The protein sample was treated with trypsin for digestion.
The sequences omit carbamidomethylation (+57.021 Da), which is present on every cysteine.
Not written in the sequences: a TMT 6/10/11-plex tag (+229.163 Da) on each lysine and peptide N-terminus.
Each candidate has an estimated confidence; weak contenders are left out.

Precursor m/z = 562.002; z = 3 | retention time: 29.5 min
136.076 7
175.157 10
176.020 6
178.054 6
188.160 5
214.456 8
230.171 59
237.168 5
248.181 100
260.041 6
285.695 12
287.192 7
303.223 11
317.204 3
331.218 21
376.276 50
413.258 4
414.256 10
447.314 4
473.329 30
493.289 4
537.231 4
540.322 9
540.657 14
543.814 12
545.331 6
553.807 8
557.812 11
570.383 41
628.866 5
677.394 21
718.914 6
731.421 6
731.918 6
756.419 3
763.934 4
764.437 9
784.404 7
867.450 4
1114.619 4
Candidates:
* LVGATATSSPPPK, fair
Measured neutral mass: 1682.984 Da
Interpreted peaks: [(230.171, "whole tag"), (376.276, "y1"), (570.383, "b4"), (473.329, "y2"), (285.695, "y3^2"), (237.168, "y2^2")]